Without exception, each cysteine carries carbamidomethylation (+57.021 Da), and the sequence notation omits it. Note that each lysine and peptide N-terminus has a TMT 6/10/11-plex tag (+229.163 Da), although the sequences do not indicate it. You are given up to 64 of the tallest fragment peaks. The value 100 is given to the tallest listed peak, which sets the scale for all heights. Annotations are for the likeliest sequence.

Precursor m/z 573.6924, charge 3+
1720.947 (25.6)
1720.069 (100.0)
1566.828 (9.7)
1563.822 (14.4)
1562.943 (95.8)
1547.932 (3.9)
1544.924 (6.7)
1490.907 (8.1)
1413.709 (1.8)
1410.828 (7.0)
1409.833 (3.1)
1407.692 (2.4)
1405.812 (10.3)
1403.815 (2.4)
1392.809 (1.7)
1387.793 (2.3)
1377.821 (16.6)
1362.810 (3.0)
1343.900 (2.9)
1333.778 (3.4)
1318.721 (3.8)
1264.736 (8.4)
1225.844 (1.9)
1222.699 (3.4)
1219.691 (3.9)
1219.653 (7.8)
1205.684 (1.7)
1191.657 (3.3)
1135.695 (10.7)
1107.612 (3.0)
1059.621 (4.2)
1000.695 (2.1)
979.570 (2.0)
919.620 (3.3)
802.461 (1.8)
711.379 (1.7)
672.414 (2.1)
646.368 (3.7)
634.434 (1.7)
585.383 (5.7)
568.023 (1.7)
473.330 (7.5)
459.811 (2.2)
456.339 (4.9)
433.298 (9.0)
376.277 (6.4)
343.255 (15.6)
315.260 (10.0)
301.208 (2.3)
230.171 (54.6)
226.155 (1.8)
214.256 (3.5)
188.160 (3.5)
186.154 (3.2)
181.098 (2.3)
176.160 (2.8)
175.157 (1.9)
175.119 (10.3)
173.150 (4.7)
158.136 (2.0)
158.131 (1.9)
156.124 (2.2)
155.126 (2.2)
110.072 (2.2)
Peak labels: {"whole tag": 230.17, "a1": 315.26, "b1": 343.26, "y1": 376.28, "y2": 433.30, "b2": 456.34, "y4++": 459.81, "prec-NH3+++": 568.02, "b3": 585.38, "b4": 672.41}
Possible sequences:
- IIESEQKGK	highly likely, 90%
PTMs: only the fixed ones; Mass error: +0.4 ppm; Intensity explained: 20%; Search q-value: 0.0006; From protein: Cytospin-A (SPECC1L, Q69YQ0); Neutral mass: 1718.055 Da; Residues whose order the peaks leave open: Q6-K7

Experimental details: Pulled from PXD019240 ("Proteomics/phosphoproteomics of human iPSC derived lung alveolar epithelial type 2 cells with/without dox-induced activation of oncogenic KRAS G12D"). This sample is of Homo sapiens origin. The proteins were cleaved with trypsin. MS used: Q Exactive HF-X. Fragment m/z values are singly charged equivalents where a charge could be assigned, and as recorded otherwise.